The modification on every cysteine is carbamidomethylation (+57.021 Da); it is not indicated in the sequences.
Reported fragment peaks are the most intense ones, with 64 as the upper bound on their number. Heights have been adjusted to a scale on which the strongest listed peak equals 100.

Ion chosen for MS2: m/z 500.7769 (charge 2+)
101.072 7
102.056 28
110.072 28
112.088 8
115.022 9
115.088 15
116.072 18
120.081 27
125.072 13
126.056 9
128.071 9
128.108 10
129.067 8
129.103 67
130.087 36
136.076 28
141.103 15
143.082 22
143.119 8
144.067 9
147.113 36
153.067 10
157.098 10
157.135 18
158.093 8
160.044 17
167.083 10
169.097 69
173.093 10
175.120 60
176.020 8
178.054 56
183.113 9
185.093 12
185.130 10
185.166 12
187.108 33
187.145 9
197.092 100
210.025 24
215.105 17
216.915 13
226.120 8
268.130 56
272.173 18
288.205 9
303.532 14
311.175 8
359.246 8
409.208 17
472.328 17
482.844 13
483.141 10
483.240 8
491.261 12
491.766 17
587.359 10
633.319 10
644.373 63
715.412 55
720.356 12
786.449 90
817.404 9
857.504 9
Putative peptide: (+42.01)-TAAAGDILAR
Match confidence: very likely
Modifications: acetylation on the N-terminus
Molecular formula: C42H73N13O15
Monoisotopic mass: 999.5349 Da
Mass error: +4.3 ppm
Bonds covered: 8 of 9
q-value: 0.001
Source protein: Lysine--tRNA ligase (lysS, A0ABT6TR65)
Measured neutral mass: 999.539 Da
Stretches of unproven order: L8-A9
Explained peaks: [(175.120, "y1"), (359.246, "y3"), (472.328, "y4"), (587.359, "y5"), (644.373, "y6"), (715.412, "y7"), (786.449, "y8"), (857.504, "y9"), (144.067, "b1"), (215.105, "b2"), (158.093, "y1-NH3"), (197.092, "b2-H2O"), (268.130, "b3-H2O"), (116.072, "a1"), (187.108, "a2"), (491.766, "prec-H2O 2+"), (101.072, "AG-CO internal"), (115.088, "AA-CO internal"), (129.067, "AG internal"), (143.082, "AA internal"), (157.135, "LA-CO internal"), (185.130, "LA internal"), (112.088, "imm(R-NH3)")]

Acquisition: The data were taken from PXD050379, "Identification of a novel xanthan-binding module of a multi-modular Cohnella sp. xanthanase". Sample source (organism): Cohnella sp. The proteins had been digested by trypsin. Acquisition details: instrument Q Exactive HF, fragmentation HCD.